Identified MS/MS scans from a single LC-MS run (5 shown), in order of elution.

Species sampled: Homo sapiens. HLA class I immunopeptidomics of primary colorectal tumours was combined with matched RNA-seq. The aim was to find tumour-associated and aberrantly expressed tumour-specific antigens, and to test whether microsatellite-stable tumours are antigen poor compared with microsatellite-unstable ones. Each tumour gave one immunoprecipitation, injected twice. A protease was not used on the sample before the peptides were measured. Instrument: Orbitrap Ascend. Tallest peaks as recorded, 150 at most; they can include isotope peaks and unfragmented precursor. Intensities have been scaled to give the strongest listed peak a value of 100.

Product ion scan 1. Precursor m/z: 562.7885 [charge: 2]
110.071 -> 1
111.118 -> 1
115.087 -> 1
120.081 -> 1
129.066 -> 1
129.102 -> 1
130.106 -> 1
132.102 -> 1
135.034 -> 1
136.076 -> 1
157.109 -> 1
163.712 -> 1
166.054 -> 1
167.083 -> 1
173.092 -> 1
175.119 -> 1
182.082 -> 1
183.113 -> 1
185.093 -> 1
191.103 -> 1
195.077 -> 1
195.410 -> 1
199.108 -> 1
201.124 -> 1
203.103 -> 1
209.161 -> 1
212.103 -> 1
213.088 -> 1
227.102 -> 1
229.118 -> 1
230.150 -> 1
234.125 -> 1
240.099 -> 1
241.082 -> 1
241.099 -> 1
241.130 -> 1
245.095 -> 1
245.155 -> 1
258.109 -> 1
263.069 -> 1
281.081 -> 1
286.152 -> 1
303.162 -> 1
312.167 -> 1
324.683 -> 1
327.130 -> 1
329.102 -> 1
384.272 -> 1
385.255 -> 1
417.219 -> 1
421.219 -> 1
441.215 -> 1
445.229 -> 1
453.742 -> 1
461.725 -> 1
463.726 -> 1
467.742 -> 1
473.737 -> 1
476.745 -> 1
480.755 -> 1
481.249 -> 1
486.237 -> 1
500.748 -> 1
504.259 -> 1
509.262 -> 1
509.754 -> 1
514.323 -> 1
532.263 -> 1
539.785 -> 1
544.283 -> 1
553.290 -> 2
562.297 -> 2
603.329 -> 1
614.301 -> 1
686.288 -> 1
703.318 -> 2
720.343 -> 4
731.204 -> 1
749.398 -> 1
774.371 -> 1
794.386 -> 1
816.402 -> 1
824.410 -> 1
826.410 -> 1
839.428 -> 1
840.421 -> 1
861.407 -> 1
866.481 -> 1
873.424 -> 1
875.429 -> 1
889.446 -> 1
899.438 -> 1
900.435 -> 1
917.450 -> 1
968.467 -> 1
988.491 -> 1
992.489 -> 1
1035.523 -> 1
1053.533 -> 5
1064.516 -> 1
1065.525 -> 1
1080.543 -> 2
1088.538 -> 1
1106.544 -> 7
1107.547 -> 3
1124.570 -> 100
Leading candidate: REYRDLTTA
Chance of being right: 0.90
Alternatives: -
Share of listed intensity explained: 75%
Peak identities: 1124.570 = precursor; 720.343 = b5; 703.318 = b5-NH3; 917.450 = b7-NH3; 1035.523 = b8; 816.402 = b6-NH3; 968.467 = y8; 839.428 = y7; 191.103 = y2; 136.076 = immonium Y; 286.152 = b2; 467.742 = b7++; 303.162 = b4++; 417.219 = b6++; 509.754 = b8-NH3++; 509.262 = b8-H2O++; 173.092 = y2-H2O; 421.219 = a3

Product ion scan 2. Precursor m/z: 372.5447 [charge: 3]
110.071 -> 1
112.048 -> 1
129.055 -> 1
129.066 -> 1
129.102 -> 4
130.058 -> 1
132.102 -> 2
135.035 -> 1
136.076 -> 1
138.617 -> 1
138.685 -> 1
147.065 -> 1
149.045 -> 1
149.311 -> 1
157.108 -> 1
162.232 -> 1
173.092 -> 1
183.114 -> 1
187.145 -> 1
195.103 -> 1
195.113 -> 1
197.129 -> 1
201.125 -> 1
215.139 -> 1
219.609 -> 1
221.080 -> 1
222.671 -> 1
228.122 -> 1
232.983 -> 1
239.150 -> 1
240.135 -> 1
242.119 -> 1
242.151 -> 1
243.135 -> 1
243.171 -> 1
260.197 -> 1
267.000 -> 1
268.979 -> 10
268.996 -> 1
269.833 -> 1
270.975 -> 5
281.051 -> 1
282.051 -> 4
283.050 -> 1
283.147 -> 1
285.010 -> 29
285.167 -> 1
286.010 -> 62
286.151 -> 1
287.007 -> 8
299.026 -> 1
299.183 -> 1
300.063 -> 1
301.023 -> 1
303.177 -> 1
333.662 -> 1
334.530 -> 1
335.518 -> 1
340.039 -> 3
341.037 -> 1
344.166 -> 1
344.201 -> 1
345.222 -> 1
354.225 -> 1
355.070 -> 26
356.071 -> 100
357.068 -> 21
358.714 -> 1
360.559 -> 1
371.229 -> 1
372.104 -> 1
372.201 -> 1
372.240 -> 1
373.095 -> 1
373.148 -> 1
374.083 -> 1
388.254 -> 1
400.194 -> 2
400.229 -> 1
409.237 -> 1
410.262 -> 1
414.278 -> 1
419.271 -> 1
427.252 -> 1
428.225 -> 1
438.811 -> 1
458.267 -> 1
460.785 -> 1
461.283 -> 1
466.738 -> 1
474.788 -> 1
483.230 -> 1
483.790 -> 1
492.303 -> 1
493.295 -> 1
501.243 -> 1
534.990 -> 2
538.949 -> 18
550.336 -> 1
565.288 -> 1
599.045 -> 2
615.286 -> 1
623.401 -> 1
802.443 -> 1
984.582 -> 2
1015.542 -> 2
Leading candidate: RENTNLQKL
Chance of being right: 0.90
Alternatives: -
Share of listed intensity explained: 3%
Peak identities: 132.102 = y1; 400.194 = b3; 615.286 = b5; 286.151 = b2; 501.243 = b4; 483.230 = b4-H2O; 260.197 = y2; 243.171 = y2-NH3; 388.254 = y3; 242.119 = b4-H2O++

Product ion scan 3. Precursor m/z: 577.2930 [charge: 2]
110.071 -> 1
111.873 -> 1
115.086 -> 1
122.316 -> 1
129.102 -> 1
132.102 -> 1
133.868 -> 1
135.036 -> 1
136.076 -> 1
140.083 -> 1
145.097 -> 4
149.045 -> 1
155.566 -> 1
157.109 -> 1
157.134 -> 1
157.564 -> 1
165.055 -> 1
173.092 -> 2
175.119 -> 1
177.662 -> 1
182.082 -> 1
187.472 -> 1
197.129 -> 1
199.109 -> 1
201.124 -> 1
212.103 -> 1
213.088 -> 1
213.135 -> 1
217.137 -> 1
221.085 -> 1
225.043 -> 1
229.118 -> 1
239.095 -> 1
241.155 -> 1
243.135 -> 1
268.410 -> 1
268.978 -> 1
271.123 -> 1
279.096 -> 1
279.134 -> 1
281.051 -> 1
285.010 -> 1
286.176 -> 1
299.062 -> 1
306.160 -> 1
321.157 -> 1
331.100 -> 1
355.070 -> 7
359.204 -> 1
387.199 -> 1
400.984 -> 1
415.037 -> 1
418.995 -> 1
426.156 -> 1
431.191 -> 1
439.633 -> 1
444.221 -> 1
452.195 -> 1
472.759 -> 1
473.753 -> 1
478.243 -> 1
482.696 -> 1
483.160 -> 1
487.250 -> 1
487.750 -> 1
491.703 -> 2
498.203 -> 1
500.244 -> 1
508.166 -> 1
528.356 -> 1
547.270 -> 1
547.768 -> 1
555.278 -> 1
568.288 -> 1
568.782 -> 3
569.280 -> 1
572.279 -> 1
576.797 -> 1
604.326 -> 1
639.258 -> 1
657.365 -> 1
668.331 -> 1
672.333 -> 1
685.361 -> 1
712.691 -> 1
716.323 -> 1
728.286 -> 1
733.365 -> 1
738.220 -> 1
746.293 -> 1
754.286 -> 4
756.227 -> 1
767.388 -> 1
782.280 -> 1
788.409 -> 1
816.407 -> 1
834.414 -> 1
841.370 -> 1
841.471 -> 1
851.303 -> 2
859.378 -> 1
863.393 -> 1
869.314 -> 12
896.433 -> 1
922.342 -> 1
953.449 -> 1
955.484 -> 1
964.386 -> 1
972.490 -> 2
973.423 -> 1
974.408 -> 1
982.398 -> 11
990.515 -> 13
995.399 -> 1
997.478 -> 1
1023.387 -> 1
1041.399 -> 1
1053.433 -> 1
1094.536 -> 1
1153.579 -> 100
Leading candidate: RTEGQLMRY
Chance of being right: 0.90
Alternatives: -
Share of listed intensity explained: 59%
Peak identities: 1153.579 = precursor; 568.782 = precursor-NH3++; 972.490 = b8; 997.478 = y8; 816.407 = b7; 136.076 = immonium Y; 767.388 = y6; 569.280 = precursor-NH3++ isotope; 685.361 = b6; 568.288 = precursor-H2O++; 572.279 = b5; 321.157 = y2-NH3; 387.199 = b3; 182.082 = y1; 896.433 = y7; 788.409 = a7; 478.243 = b8-NH3++; 657.365 = a6; 955.484 = b8-NH3; 452.195 = y3-NH3; 668.331 = b6-NH3; 444.221 = b4; 359.204 = a3

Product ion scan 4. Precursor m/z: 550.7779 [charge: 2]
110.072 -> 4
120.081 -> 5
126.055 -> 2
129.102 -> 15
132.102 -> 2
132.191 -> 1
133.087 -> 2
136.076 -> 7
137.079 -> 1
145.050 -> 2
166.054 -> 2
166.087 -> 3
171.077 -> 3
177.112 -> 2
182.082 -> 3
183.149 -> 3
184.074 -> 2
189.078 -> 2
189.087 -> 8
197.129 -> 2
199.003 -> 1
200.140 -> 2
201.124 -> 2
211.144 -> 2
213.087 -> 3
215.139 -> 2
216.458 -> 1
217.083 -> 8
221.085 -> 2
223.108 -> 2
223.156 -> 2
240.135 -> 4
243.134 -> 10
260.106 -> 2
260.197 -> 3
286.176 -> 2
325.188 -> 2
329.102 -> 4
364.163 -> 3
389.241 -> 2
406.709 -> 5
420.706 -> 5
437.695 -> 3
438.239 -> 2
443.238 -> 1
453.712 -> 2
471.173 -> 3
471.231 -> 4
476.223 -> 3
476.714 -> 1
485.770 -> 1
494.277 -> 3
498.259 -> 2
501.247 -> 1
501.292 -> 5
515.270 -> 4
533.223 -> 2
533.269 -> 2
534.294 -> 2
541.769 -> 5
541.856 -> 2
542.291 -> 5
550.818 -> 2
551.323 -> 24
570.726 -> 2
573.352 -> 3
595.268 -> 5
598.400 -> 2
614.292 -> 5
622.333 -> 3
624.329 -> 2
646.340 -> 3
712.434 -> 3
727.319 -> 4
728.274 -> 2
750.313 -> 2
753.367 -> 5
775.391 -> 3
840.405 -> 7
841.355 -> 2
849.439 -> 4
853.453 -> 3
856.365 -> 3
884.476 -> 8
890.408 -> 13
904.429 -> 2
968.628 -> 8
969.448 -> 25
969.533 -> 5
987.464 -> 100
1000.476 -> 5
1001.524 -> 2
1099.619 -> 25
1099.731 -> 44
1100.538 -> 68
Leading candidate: LPDEEQEKL
Chance of being right: 0.99
Alternatives: -
Share of listed intensity explained: 30%
Peak identities: 987.464 = y8; 969.448 = b8; 890.408 = y7; 541.769 = precursor-H2O++; 476.223 = b8-H2O++; 260.197 = y2; 183.149 = a2; 775.391 = y6; 471.173 = internal PDEE; 646.340 = y5; 211.144 = b2; 728.274 = internal PDEEQE; 841.355 = b7; 389.241 = y3; 132.102 = y1; 476.714 = b8-NH3++

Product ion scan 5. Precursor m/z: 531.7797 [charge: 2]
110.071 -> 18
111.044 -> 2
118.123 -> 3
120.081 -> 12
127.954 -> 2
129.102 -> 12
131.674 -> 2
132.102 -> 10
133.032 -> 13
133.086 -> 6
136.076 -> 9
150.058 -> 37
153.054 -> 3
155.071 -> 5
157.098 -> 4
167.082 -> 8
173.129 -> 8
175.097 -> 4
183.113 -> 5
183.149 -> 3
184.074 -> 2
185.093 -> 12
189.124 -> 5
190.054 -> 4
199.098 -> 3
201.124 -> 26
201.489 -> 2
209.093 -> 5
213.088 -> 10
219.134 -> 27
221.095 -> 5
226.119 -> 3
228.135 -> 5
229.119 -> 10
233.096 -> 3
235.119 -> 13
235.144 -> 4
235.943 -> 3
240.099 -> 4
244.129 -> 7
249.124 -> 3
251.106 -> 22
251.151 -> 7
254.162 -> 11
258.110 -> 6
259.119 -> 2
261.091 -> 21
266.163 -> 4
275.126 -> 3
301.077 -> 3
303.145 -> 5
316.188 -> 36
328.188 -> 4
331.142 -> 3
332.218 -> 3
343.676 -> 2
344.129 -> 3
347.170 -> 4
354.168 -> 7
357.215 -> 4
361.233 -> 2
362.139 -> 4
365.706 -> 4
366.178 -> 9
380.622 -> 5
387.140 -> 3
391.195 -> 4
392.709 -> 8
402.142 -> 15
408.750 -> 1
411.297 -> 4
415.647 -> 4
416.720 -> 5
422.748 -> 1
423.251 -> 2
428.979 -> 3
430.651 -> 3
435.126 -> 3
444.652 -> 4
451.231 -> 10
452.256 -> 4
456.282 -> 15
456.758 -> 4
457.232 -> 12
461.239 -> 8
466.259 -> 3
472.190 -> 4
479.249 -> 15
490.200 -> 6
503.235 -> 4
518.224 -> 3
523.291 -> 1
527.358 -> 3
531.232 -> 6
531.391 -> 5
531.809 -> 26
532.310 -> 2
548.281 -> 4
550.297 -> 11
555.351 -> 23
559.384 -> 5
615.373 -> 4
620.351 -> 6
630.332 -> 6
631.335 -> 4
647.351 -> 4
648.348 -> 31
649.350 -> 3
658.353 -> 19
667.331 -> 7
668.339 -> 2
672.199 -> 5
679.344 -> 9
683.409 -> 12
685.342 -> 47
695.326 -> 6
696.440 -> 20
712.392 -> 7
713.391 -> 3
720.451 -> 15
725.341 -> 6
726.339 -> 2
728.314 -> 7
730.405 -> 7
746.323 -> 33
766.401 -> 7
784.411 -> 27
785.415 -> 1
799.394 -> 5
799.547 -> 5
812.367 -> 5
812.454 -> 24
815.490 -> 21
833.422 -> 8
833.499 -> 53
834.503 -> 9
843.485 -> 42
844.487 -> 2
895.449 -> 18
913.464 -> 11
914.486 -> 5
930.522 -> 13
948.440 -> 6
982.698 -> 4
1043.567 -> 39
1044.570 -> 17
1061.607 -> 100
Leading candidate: KDIVVQETM
Chance of being right: 0.90
Alternatives: -
Share of listed intensity explained: 12%
Peak identities: 150.058 = y1; 812.454 = b7; 555.351 = b5; 251.106 = y2; 456.282 = b4; 683.409 = b6; 244.129 = b2; 490.200 = y4-H2O; 362.139 = y3-H2O; 357.215 = b3; 527.358 = a5; 226.119 = b2-H2O; 233.096 = y2-H2O